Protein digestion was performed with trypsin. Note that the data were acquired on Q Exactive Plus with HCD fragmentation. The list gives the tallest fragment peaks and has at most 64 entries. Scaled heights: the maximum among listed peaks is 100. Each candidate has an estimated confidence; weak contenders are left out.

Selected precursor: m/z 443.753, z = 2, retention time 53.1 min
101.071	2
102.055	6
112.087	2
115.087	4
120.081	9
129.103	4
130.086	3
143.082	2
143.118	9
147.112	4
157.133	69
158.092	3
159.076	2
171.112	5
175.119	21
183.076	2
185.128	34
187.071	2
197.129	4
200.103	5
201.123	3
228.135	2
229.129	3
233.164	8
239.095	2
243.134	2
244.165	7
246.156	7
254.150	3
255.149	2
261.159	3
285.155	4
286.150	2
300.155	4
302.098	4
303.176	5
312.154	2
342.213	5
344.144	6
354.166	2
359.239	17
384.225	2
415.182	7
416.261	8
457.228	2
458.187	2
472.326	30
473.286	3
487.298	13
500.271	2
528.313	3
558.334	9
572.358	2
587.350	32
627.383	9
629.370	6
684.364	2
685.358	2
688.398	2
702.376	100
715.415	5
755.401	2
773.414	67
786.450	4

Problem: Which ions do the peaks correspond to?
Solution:
| m/z | ion |
|---|---|
| 112.087 | immonium R-NH3 |
| 157.133 | a2 |
| 158.092 | y1-NH3 |
| 159.076 | internal-AD-CO |
| 175.119 | y1 |
| 185.128 | b2 |
| 187.071 | internal-AD |
| 229.129 | y2-NH3 |
| 246.156 | y2 |
| 300.155 | b3 |
| 302.098 | internal-ADD |
| 342.213 | y3-NH3 |
| 344.144 | internal-DDI |
| 359.239 | y3 |
| 415.182 | b4 |
| 457.228 | internal-DDIL |
| 472.326 | y4 |
| 587.350 | y5 |
| 684.364 | y6-H2O |
| 702.376 | y6 |
| 755.401 | y7-H2O |
| 773.414 | y7 |

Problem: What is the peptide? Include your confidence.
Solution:
  LADDILAR | 99%

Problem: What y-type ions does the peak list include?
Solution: y1, y2, y3, y4, y5, y6 and y7.